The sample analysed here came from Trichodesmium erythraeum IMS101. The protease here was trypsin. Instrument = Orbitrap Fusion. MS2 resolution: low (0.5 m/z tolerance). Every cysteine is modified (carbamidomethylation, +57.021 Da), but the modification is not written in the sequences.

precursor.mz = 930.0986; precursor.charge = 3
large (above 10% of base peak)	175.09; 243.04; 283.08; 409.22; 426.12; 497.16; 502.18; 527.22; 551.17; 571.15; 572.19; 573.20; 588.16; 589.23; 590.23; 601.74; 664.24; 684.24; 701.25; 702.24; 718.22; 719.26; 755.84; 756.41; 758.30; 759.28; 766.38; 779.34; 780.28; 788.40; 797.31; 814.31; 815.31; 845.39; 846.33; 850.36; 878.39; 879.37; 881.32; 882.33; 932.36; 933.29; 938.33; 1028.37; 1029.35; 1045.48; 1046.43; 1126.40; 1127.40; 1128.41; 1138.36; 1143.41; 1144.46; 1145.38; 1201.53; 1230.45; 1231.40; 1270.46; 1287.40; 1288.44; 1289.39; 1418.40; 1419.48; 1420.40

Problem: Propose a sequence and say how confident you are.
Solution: IEANCIIQDSLLMGSDFYESPTER [0.99]

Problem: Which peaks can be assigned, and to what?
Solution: 175.09 y1, 243.04 b2, 502.18 y4, 571.15 b5-17 or y5-18, 572.19 y5-17 or y9(2+), 588.16 b5, 589.23 y5, 684.24 b6-17, 701.25 b6, 702.24 b6 isotope, 718.22 y6, 719.26 y6 isotope, 766.38 y13(2+), 797.31 b7-17, 814.31 b7, 815.31 b7 isotope, 881.32 y7, 882.33 y7 isotope, 1028.37 y8, 1029.35 y8 isotope, 1126.40 b10-18 or y9-17, 1127.40 b10-17, 1128.41 b10-17 isotope, 1143.41 y9, 1230.45 y10, 1270.46 y11-17, 1287.40 y11, 1288.44 y11 isotope, 1418.40 y12, 1419.48 y12 isotope